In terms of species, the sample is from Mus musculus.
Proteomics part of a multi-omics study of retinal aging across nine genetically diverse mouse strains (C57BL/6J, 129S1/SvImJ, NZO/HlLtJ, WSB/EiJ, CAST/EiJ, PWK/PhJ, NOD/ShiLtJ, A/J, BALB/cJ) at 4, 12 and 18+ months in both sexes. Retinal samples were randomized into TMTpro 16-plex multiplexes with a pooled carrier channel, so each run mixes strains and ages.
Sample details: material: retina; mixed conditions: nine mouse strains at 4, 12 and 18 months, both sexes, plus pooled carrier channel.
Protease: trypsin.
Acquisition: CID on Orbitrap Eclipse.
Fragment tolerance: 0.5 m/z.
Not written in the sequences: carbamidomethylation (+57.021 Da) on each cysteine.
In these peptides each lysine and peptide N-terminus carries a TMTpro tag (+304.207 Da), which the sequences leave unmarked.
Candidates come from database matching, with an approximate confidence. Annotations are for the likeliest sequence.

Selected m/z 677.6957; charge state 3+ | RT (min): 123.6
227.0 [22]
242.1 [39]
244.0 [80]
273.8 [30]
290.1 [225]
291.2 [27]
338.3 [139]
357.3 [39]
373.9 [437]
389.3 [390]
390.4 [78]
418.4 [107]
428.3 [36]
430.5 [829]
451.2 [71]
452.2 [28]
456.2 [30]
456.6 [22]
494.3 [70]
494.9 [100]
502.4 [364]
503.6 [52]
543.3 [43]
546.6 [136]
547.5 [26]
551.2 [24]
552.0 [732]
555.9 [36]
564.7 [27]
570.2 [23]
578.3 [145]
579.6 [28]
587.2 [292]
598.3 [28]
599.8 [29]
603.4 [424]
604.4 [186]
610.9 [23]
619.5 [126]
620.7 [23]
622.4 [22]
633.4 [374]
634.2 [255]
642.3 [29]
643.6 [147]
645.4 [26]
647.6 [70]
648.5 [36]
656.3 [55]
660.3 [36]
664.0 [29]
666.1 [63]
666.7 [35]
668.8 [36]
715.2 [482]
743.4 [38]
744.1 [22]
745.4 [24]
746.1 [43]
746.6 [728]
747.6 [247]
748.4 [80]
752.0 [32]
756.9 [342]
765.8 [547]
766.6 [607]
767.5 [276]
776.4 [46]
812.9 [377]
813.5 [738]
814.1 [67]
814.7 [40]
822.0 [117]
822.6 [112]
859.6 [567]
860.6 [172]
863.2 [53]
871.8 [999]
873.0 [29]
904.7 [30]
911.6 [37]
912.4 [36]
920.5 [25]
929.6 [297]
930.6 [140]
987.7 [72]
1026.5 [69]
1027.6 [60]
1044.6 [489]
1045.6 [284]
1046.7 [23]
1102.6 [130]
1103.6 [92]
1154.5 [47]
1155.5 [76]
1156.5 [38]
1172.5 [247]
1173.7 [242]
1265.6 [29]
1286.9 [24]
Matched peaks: 290.1 [y2 +DR], 389.3 [y3 +V], 502.4 [y4 +L], 603.4 [y5 +T], 766.6 [y6 +Y], 929.6 [y7 +Y], 1044.6 [y8 +D], 1172.5 [y9 +Q], 587.2 [y9++], 643.6 [y10++ +L], 418.4 [b1 +L], 546.6 [b2 +Q], 338.3 [b3++ +E], 746.6 [b4 +A], 373.9 [b4++], 859.6 [b5 +L], 430.5 [b5++], 987.7 [b6 +Q], 1102.6 [b7 +D], 552.0 [b7++], 633.4 [b8++ +Y], 715.2 [b9++ +Y], 765.8 [b10++ +T], 822.0 [b11++ +L], 871.8 [b12++ +V], 911.6 [y7-H2O], 812.9 [b11-H2O++], 647.6 [a3], 503.6 [y4 isotope], 547.5 [b2 isotope], 604.4 [y5 isotope], 747.6 [b4 isotope], 767.5 [y6 isotope], 860.6 [b5 isotope], 930.6 [y7 isotope], 1045.6 [y8 isotope], 1103.6 [b7 isotope]
Possible identities:
- LQEALQDYYTLVDR | 0.99
Observed mass: 2030.065 Da